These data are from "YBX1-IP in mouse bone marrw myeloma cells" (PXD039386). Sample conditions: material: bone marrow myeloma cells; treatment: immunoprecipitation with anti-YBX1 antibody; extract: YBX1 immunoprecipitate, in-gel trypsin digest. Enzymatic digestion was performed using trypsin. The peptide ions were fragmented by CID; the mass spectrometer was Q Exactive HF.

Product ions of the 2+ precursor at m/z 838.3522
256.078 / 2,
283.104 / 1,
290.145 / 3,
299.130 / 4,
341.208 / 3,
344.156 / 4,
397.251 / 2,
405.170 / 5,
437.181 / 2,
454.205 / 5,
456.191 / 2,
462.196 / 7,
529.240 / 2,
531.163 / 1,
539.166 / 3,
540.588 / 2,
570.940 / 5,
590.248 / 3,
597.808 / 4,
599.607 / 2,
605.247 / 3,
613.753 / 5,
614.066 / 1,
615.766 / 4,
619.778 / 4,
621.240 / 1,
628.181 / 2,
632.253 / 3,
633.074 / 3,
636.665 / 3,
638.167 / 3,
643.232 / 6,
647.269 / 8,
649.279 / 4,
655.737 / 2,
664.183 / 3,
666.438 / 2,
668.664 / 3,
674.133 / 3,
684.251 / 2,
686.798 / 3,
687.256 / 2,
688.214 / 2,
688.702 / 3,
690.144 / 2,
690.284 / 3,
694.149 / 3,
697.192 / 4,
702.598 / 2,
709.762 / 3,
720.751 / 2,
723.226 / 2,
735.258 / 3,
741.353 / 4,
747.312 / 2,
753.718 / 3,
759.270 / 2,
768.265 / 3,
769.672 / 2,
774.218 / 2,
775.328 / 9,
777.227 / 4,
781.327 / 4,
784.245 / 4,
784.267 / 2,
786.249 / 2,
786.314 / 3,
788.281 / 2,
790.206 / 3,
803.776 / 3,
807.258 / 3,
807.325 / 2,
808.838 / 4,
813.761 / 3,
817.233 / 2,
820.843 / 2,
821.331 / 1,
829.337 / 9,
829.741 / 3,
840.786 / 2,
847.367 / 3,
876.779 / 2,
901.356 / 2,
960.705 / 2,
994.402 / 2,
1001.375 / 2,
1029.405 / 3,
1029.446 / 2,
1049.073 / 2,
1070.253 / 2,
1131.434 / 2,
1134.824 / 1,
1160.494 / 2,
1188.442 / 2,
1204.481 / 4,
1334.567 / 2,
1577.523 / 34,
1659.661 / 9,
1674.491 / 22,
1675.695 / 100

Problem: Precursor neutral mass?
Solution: The neutral mass is 1674.690 Da, from (m/z − 1.00728) × 2.

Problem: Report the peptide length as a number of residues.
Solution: Length: 18 residues.

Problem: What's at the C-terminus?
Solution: Residue: arginine (R).

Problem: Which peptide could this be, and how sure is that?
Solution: GGAGTQGGDEAQGQGDDR
How sure: 99%

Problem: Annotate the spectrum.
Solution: [(290.145, "y(2)"), (405.170, "y(3)"), (462.196, "y(4)"), (590.248, "y(5)"), (647.269, "y(6)"), (775.328, "y(7)"), (1204.481, "y(12)"), (781.327, "y(16) 2+"), (344.156, "b(5)"), (529.240, "b(7)"), (901.356, "b(11)"), (1029.405, "b(12)"), (454.205, "b(6)-H2O"), (684.251, "b(9)-NH3"), (829.337, "parent-H2O 2+")]

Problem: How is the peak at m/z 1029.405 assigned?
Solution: The peak at m/z 1029.405 belongs to b(12), i.e. the first 12 residues (GGAGTQGGDEAQ), charge 1+.

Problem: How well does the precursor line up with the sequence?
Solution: Theoretical m/z = 838.3488, thus error = +4.1 ppm.

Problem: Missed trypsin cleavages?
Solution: None.